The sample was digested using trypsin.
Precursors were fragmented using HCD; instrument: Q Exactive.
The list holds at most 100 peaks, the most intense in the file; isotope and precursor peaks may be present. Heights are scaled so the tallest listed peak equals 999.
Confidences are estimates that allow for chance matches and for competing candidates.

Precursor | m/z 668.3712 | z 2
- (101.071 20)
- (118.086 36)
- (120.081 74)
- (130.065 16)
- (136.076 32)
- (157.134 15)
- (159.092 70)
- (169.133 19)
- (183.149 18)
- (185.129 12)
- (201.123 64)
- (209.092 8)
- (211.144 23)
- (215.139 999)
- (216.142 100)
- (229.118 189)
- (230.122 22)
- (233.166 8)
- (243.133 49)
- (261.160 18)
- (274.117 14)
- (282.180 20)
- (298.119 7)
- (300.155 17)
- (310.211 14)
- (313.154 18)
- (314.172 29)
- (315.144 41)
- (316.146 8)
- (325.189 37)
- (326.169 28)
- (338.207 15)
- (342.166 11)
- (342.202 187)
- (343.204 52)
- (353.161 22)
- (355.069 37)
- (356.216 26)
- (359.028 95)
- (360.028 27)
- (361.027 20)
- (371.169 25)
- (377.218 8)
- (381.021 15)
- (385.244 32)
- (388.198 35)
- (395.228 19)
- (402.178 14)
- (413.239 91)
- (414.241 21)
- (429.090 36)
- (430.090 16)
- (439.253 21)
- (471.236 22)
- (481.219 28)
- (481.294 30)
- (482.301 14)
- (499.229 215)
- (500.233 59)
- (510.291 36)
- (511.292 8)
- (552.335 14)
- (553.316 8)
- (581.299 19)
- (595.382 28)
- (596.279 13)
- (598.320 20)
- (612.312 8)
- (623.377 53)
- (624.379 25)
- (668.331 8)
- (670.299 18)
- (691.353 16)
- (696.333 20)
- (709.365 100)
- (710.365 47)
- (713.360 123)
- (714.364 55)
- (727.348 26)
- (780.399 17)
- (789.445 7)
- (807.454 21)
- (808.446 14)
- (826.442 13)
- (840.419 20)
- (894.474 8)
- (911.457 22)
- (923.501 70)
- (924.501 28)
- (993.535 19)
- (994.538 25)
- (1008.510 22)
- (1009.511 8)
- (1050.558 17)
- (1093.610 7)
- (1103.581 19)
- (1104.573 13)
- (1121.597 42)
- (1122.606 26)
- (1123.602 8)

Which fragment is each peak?
y2	215.139
internal-PSWQ	499.229
b2	229.118
b3	342.202
y6	713.360
internal-PLPSWQ	709.365
y2 iso1	216.142
b4	413.239
y8	923.501
W immonium	159.092
a2	201.123
internal-PSWQ iso1	500.233
y6 iso1	714.364
b6	623.377
b3 iso1	343.204
internal-EL	243.133
internal-PLPSWQ iso1	710.365
b10	1121.597
internal-WQ	315.144
y3-18	325.189
b5	510.291
y1	118.086
a4	385.244
internal-ELA	314.172
y8 iso1	924.501
y3-17	326.169
a6	595.382
b10 iso1	1122.606
b6 iso1	624.379
internal-PSW	371.169
y9	994.538
internal-PL	211.144
internal-PSW-18	353.161
b2 iso1	230.122
b8	807.454
b4 iso1	414.241
internal-LAP	282.180
Q immonium	101.071
y6-17	696.333
b10-18	1103.581
b4-18	395.228
b9	993.535
internal-PL-28	183.149
internal-LA-28	157.134
internal-SW	274.117
internal-SWQ	402.178
y7	826.442
internal-PSWQP	596.279
internal-LA	185.129
b10 iso2	1123.602
b5 iso1	511.292
internal-WQ iso1	316.146
b8-18	789.445

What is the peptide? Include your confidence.
VELAPLPSWQPV
Chance of being right: 0.99

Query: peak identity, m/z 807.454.
What appears at m/z 807.454 is b8, namely the first 8 residues (VELAPLPS), charge 1+.

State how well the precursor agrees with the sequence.
Error +3.3 ppm vs. calculated m/z 668.3690.